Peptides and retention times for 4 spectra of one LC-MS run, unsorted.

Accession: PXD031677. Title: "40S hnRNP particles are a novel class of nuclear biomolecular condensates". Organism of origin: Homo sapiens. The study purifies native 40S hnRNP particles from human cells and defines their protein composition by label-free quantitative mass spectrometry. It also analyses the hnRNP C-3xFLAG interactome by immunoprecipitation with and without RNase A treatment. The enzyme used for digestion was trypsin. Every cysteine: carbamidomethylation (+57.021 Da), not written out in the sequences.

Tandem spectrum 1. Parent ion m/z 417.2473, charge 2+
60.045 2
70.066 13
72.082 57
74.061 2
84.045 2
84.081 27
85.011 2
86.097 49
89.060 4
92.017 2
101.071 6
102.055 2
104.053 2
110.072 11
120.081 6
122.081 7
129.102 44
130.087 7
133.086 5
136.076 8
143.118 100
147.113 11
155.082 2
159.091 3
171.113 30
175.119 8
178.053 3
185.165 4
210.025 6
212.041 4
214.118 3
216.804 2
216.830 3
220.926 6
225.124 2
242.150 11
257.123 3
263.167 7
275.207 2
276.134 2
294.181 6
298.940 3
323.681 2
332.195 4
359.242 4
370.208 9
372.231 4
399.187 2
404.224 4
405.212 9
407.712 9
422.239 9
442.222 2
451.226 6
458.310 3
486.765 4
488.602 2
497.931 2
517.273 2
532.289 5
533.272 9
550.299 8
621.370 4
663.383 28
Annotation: [(72.082, "Imm-V"), (84.045, "Imm-Q-NH3"), (84.081, "Imm-K-NH3"), (86.097, "Imm-L/I"), (101.071, "Imm-Q"), (120.081, "Imm-F"), (129.102, "y1-H2O+"), (130.087, "y1-NH3+"), (143.118, "a2+"), (147.113, "y1+"), (171.113, "b2+"), (242.150, "int LQ"), (257.123, "int QQ"), (276.134, "int QF"), (294.181, "y2+"), (323.681, "y5-NH3++"), (332.195, "y5++"), (370.208, "int LQQ"), (405.212, "y3-NH3+"), (422.239, "y3+"), (517.273, "int LQQF"), (532.289, "y4-H2O+"), (533.272, "y4-NH3+"), (550.299, "y4+"), (663.383, "y5+")]
Peptide: AVLQQFK (secure, 99%)
Retention time: 23.2 min

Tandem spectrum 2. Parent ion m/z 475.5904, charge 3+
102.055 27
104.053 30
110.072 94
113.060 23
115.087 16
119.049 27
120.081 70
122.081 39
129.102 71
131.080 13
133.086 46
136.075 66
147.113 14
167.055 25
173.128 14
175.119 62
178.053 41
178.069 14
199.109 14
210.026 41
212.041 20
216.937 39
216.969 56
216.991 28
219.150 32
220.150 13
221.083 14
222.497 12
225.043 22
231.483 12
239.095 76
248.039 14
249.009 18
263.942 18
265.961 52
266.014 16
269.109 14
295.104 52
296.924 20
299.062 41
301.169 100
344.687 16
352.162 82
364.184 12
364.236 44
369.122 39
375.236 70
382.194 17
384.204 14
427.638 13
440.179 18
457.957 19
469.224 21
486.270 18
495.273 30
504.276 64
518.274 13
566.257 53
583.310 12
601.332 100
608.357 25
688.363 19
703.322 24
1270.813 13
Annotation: [(102.055, "Imm-E"), (104.053, "Imm-M"), (110.072, "Imm-H"), (175.119, "y1+"), (301.169, "y5++"), (344.687, "y6++"), (364.236, "b3+"), (375.236, "y3+"), (382.194, "int LHM"), (486.270, "y4-H2O+"), (495.273, "b4+"), (504.276, "y4+"), (601.332, "y5+"), (608.357, "b5+"), (688.363, "y6+")]
Peptide: LLHMLESPESLR (secure, 99%)
Retention time: 35.8 min

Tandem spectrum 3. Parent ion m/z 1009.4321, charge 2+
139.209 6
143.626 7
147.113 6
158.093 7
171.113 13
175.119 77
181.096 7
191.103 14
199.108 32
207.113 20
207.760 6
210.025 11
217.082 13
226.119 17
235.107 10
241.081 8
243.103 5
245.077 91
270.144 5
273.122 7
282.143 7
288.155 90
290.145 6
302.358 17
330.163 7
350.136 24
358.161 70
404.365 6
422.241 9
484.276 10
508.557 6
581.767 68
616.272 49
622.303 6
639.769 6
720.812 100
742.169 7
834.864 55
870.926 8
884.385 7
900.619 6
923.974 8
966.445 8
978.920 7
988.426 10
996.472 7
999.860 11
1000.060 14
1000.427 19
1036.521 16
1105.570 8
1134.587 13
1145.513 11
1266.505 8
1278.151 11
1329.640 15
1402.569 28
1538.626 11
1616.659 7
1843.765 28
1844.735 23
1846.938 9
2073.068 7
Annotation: [(158.093, "y1-NH3+"), (175.119, "y1+"), (207.113, "a2+"), (235.107, "b2+"), (273.122, "y2-NH3+"), (290.145, "y2+"), (350.136, "b3+"), (581.767, "y8++"), (616.272, "y4+"), (720.812, "y10++"), (834.864, "y12++"), (1000.427, "prec-H2O++"), (1145.513, "y8-NH3+"), (1538.626, "y11-NH3+"), (1843.765, "b14+")]
Peptide: SFDLDYDFQRDYYDR (secure, 99%)
Retention time: 41.3 min

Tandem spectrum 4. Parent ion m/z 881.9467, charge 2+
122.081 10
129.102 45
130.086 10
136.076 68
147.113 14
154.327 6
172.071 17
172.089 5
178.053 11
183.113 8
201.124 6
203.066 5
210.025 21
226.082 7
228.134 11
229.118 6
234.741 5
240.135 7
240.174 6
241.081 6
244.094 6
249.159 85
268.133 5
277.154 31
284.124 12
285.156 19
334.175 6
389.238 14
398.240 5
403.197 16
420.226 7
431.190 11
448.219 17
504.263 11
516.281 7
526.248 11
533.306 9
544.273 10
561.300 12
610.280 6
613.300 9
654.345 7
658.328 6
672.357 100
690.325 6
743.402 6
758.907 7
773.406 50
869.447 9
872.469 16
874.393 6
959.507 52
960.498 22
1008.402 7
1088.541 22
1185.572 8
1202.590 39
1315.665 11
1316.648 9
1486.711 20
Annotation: [(129.102, "y1-H2O+"), (130.086, "y1-NH3+"), (136.076, "Imm-Y"), (147.113, "y1+"), (172.071, "int GN"), (183.113, "int VT-H2O"), (201.124, "int VT"), (226.082, "int NE-H2O"), (228.134, "int NL"), (229.118, "int DL"), (244.094, "int NE"), (249.159, "a2+"), (277.154, "b2+"), (284.124, "int PAD"), (285.156, "int IGN"), (334.175, "b3+"), (389.238, "y3+"), (398.240, "int IGNL"), (431.190, "b4-NH3+"), (448.219, "b4+"), (504.263, "y4+"), (526.248, "int PADLE"), (533.306, "a5+"), (544.273, "b5-NH3+"), (561.300, "b5+"), (654.345, "y6-H2O+"), (658.328, "y12++"), (672.357, "y6+"), (773.406, "y7+"), (872.469, "y8+"), (874.393, "b8-NH3+"), (959.507, "y9+"), (1088.541, "y10+"), (1185.572, "y11-NH3+"), (1202.590, "y11+"), (1315.665, "y12+"), (1486.711, "y14+")]
Peptide: YIGNLNESVTPADLEK (secure, 99%)
Retention time: 37.2 min